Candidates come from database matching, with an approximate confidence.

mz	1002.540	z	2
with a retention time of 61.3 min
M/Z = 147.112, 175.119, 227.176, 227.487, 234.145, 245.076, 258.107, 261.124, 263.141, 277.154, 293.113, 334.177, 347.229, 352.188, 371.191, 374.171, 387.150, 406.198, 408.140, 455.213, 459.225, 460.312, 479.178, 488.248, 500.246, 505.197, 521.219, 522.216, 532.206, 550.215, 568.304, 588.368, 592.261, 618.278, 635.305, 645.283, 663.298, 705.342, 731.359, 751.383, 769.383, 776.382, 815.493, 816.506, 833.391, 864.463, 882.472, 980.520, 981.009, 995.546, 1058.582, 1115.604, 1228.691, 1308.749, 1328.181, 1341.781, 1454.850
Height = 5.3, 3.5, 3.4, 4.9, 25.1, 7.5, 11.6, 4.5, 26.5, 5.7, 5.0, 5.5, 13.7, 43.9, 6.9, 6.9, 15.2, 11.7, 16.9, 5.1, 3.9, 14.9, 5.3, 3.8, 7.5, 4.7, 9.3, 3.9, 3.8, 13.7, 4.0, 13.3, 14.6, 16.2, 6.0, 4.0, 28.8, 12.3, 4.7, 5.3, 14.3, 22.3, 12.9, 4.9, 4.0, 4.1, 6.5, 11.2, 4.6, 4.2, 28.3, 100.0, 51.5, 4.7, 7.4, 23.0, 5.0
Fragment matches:
mz,ion
1115.60,y12
1228.69,y13
663.30,b6
1058.58,y11
234.15,y2
1341.78,y14
776.38,b7
408.14,int. DEY
387.15,b4
460.31,y4
347.23,y3
550.22,b5
588.37,y5
815.49,y8
406.20,int. EYL
258.11,b3
245.08,int. DE
635.31,a6
277.15,int. YL
479.18,int. ADEY
147.11,y1
1454.85,y15
293.11,int. EY
645.28,b6-H2O
522.22,a5
532.21,b5-H2O
227.18,int. LL
Best hit: AADEYLLLGGGEGGLQLLSK
Chance of being right: 99%
Elemental formula: C89H146N22O30 | Bonds covered: 13 of 19 | Source protein: Flagellar biosynthesis protein FliO (MXAN_2446, Q1D9K7) | Protein positions: 225-244 | Organism: Myxococcus xanthus | Measured neutral mass: 2003.065 Da

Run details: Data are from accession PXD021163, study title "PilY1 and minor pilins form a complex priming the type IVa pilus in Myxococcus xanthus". The biological source of the sample is Myxococcus xanthus DK 1622. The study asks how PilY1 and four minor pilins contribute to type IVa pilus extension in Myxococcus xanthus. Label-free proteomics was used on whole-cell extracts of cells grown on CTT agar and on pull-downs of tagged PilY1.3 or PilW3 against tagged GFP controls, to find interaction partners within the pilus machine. Recorded for this sample: strain: DK1622 derivative. Proteolysis was carried out with trypsin. Instrument = Q Exactive.